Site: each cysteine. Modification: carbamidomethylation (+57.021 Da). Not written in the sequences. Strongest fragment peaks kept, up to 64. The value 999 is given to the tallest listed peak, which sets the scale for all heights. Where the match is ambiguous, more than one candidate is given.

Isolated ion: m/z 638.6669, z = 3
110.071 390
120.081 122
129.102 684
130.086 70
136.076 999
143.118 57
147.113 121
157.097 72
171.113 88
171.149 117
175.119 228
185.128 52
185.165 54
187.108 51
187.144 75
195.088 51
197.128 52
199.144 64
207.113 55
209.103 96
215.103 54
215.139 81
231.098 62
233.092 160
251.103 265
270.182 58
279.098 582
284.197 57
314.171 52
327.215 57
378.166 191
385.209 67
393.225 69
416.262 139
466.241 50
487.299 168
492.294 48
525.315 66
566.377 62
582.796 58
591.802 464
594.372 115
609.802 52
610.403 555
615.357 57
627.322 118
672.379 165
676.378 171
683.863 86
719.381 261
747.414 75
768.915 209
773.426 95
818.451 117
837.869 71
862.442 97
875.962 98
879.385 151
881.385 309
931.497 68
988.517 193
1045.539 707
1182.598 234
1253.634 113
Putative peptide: YDVVALAHGGGTTGQAGALR
Conf.: high, 99%
Modified residues: none
Theoretical neutral mass: 1912.9755 Da
Precursor mass error: +1.7 ppm
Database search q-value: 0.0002
Peak labels:
* 175.119 = y1
* 416.262 = y4
* 487.299 = y5
* 615.357 = y6
* 672.379 = y7
* 773.426 = y8
* 931.497 = y10
* 988.517 = y11
* 1045.539 = y12
* 1182.598 = y13
* 591.802 = y13^2+
* 1253.634 = y14
* 627.322 = y14^2+
* 683.863 = y15^2+
* 719.381 = y16^2+
* 768.915 = y17^2+
* 818.451 = y18^2+
* 875.962 = y19^2+
* 279.098 = b2
* 378.166 = b3
* 582.796 = y13-H2O^2+
* 251.103 = a2
* 143.118 = int VA-CO
* 171.113 = int VA
* 171.149 = int VV-CO
* 185.128 = int AL
* 187.108 = int DV-CO
* 195.088 = int HG
* 199.144 = int VV
* 209.103 = int AH
* 215.103 = int DV
* 270.182 = int VVA
* 284.197 = int VAL
* 314.171 = int DVV
* 385.209 = int DVVA
* 393.225 = int ALAH
* 110.071 = Imm-H
* 136.076 = Imm-Y

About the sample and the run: Proteolytic enzyme: trypsin. Measured on Orbitrap Exploris 480 (HCD).